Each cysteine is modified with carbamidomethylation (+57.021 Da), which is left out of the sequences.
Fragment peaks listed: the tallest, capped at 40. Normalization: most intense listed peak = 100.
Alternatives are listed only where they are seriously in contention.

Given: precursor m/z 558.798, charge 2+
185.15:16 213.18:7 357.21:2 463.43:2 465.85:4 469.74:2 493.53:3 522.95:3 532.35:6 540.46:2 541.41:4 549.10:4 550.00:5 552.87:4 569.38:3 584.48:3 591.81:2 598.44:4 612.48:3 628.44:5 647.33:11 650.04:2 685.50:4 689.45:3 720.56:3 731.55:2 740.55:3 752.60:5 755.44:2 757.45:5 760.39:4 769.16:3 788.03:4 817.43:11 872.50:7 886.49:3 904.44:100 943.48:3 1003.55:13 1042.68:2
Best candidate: IVSGIDEEVR
Conf.: 99%
Close rivals: none close
Modifications: none | Molecular formula: C47H81N13O18 | Matched intensity: 65% | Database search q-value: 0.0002 | Measured neutral mass: 1115.581 Da
Peak identities: a2 = 185.15 | b2 = 213.18 | b4 = 357.21 | y4 = 532.35 | prec-H2O 2+ = 550.00 | y5 = 647.33 | y6 = 760.39 | y7 = 817.43 | y8-H2O = 886.49 | y8 = 904.44 | y9 = 1003.55

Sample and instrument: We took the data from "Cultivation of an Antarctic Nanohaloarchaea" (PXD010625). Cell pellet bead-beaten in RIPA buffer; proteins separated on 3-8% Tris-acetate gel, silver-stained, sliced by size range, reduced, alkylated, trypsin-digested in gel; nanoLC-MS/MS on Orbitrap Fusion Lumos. Sample details: run type: fraction series; organism: Candidatus Nanohaloarchaeum antarcticus with Halorubrum lacusprofundi (enrichment co-culture); material: cells (whole cell protein extract); extract: SDS-PAGE gel slice, in-gel trypsin digest; fraction: gel slice 95-175 kDa. The digest was prepared with trypsin. Data were collected on Orbitrap Fusion Lumos. Low-resolution MS/MS; allow 0.5 m/z on fragment masses.